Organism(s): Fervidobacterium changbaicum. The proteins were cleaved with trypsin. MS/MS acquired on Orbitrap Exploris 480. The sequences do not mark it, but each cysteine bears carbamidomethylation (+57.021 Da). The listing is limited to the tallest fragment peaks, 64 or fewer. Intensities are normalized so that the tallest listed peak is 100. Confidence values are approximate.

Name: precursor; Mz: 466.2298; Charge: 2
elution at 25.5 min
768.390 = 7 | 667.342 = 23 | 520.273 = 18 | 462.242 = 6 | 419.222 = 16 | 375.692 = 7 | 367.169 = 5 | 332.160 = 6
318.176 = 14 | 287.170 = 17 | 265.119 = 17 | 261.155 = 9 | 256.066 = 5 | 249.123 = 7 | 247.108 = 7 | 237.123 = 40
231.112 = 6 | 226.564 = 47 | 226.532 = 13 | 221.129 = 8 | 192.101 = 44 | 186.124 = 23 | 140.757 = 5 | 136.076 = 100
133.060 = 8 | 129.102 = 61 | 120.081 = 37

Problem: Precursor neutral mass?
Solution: It comes to 930.445 Da, via (m/z − 1.00728) × 2.

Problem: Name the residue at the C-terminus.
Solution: The residue is asparagine (N).

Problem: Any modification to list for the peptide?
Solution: None to report.

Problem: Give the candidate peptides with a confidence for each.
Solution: YTFTTGKN (very high)

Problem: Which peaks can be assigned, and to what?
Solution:
imm(F): 120.081
y1: 133.060
imm(Y): 136.076
internal GK: 186.124
internal TF-28: 221.129
internal TF-18: 231.112
a2: 237.123
b2-18: 247.108
internal TF: 249.123
y2: 261.155
b2: 265.119
internal TGK: 287.170
y3: 318.176
y7-18^2: 375.692
y4: 419.222
y5: 520.273
y6: 667.342
y7: 768.390

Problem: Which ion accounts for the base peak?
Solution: It is imm(Y) at m/z 136.076: the immonium ion of tyrosine.

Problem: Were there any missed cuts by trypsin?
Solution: 1 found, after K7.

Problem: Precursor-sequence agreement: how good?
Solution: m/z calculated: 466.2296. Resulting error: +0.4 ppm.

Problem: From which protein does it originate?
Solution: Ig-like domain (Group 3) (CBS1_04245, A0ABX5QRR5), residues 649 to 656.